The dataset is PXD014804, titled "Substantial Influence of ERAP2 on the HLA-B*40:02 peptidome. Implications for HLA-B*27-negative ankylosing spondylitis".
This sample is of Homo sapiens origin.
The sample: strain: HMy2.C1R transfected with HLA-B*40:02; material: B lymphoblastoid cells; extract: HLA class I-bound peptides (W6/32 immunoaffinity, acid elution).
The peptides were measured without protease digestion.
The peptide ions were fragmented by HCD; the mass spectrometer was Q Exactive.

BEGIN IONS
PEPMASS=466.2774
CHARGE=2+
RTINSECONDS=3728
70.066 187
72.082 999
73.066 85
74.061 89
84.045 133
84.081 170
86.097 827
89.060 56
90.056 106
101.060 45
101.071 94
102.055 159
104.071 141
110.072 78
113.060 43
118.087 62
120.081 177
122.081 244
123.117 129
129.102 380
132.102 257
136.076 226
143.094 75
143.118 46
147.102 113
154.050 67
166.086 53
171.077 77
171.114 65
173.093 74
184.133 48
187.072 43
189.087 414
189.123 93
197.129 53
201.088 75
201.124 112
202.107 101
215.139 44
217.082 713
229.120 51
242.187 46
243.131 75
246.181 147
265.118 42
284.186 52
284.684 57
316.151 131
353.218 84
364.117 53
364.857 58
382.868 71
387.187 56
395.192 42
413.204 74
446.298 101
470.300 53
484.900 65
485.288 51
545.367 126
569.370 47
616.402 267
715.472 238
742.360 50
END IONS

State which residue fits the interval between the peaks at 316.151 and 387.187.
Observed 71.036, residue mass 71.037, matched to alanine (A).

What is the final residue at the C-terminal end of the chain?
That is valine (V).

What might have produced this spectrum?
1. SEVAVSIKV (0.99)

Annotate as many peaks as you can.
mz,ion
72.082,Imm-V
84.045,Imm-E-18
84.081,Imm-K-17
86.097,Imm-L/I
102.055,Imm-E
118.087,y1
143.118,internal VA-28
171.114,internal VA
189.087,a2
201.124,internal SI
215.139,y4-17^2
217.082,b2
229.120,internal EV
242.187,internal IK
246.181,y2
316.151,b3
387.187,b4
446.298,y4
545.367,y5
616.402,y6
715.472,y7